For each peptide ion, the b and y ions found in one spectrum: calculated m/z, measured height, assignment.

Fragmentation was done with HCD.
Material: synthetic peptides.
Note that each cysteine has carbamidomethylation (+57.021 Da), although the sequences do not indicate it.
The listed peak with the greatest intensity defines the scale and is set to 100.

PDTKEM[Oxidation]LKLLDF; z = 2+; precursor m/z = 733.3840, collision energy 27
> 166.086|8 y1
> 213.087|13 b2
> 281.113|20 y2
> 314.135|10 b3
> 394.197|7 y3
> 442.230|8 b4
> 448.252|2 y7++
> 480.247|10 b8++
> 507.281|5 y4
> 536.789|35 b9++
> 571.272|7 b5
> 576.820|2 y9++
> 593.331|79 b10++
> 627.344|65 y10++
> 635.376|10 y5
> 650.844|100 b11++
> 684.858|9 y11++
> 718.308|4 b6
> 748.460|5 y6
> 831.392|9 b7
> 895.496|9 y7
> 959.487|11 b8
> 1024.538|11 y8
> 1072.571|11 b9
> 1152.633|3 y9
> 1185.655|5 b10
> 1253.681|4 y10
> 1300.682|1 b11
> 1368.708|2 y11

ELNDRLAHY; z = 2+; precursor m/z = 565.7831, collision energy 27
> 182.081|8 y1
> 243.134|6 b2
> 319.140|39 y2
> 330.185|4 y5++
> 371.198|1 b6++
> 387.698|1 y6++
> 390.177|8 y3
> 406.717|2 b7++
> 444.720|8 y7++
> 472.204|3 b4
> 475.246|83 b8++
> 501.262|19 y8++
> 503.261|3 y4
> 628.305|6 b5
> 659.362|10 y5
> 741.389|9 b6
> 774.389|6 y6
> 812.426|100 b7
> 888.432|33 y7
> 949.485|11 b8
> 1001.516|2 y8

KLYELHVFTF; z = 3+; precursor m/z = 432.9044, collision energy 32
> 166.086|100 y1
> 242.186|6 b2
> 267.134|12 y2
> 392.721|40 b6++
> 442.255|9 b7++
> 515.790|2 b8++
> 647.376|13 b5
> 784.435|21 b6
> 883.504|3 b7

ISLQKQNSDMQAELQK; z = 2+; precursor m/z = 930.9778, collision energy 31
> 147.113|34 y1
> 201.123|68 b2
> 275.171|68 y2
> 314.207|12 b3
> 388.255|92 y3
> 442.266|46 b4
> 507.764|8 b9++
> 517.298|58 y4
> 570.361|17 b5
> 588.335|61 y5
> 637.314|22 b11++
> 672.832|18 b12++
> 698.420|58 b6
> 710.348|79 y12++
> 716.394|28 y6
> 737.354|30 b13++
> 774.378|37 y13++
> 793.896|13 b14++
> 812.462|27 b7
> 830.920|52 y14++
> 847.434|50 y7
> 857.925|21 b15++
> 874.436|58 y15++
> 899.495|15 b8
> 962.461|31 y8
> 1014.521|25 b9
> 1049.493|61 y9
> 1145.562|28 b10
> 1163.536|100 y10
> 1291.595|95 y11
> 1419.690|82 y12
> 1473.700|27 b13
> 1547.748|11 y13
> 1586.784|14 b14

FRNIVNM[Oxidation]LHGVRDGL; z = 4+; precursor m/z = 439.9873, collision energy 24
> 132.102|3 y1
> 189.123|1 y2
> 209.614|1 b3++
> 266.156|6 b4++
> 304.177|1 b2
> 315.690|1 b5++
> 376.526|1 y10+++
> 377.204|3 y7++
> 409.549|2 y11+++
> 418.220|19 b3
> 433.746|3 y8++
> 460.251|2 y4
> 507.263|5 y9++
> 531.304|54 b4
> 537.291|5 y14+++
> 542.616|1 b14+++
> 559.320|1 y5
> 564.285|100 y10++
> 613.819|22 y11++
> 616.341|8 y6
> 630.372|2 b5
> 753.400|7 y7
> 866.484|3 y8

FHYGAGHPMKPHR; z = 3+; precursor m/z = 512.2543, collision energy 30
> 175.119|30 y1
> 285.135|100 b2
> 383.213|37 y6++
> 385.672|5 b7++
> 409.231|40 y3
> 448.198|21 b3
> 537.326|22 y4
> 544.283|34 y10++
> 625.814|85 y11++
> 633.278|5 b6
> 668.366|15 y5
> 765.419|74 y6
> 770.337|15 b7

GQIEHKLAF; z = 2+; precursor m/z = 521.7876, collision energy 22
> 166.086|14 y1
> 186.087|45 b2
> 237.123|21 y2
> 299.171|14 b3
> 350.207|3 y3
> 372.706|4 y6++
> 403.730|14 b7++
> 428.214|6 b4
> 429.248|29 y7++
> 439.248|100 b8++
> 478.302|6 y4
> 493.277|6 y8++
> 565.273|9 b5
> 615.361|20 y5
> 693.368|10 b6
> 744.404|30 y6
> 806.452|24 b7
> 857.488|33 y7
> 877.489|9 b8